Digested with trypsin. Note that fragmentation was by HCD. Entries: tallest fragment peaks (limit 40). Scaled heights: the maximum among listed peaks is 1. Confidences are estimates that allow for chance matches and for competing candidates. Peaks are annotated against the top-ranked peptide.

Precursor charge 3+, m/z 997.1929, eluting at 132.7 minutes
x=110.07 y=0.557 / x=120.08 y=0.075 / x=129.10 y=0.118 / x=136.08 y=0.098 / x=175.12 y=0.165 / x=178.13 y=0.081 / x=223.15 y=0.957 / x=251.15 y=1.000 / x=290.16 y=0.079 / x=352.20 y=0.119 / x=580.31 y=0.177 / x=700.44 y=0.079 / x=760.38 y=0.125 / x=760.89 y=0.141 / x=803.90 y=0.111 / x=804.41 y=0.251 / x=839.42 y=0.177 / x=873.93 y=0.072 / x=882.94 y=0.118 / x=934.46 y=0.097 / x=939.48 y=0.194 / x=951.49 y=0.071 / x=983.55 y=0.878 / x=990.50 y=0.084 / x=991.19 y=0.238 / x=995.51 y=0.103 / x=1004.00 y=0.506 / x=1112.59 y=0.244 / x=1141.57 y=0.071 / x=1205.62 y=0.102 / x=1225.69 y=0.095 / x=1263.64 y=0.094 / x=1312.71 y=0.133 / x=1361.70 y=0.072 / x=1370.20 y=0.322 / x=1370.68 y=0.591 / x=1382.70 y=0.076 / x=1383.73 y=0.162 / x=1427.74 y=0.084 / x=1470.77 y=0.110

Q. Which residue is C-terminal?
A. Arginine, R.

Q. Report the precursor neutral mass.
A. That works out to 2988.557 Da: (m/z − 1.00728) × 3.

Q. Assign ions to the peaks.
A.
110.07	immonium H
175.12	y1
223.15	a2
251.15	b2
352.20	b3
580.31	b5
700.44	y6
760.38	b13^2
760.89	b13^2 13C
803.90	b14^2
804.41	y15^2
839.42	b15^2
873.93	b16-H2O^2
882.94	b16^2
939.48	b17^2
951.49	y26^3
983.55	y9
991.19	precursor-H2O^3
1004.00	b18^2
1112.59	y10
1141.57	y21^2
1205.62	y22^2
1225.69	y11
1312.71	y12
1361.70	y25-NH3^2
1370.20	y25^2
1382.70	b12
1383.73	y13
1470.77	y14

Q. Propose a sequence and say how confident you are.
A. HITLDKTWKGSDHSASLEPGELAELVR [firm, 99%]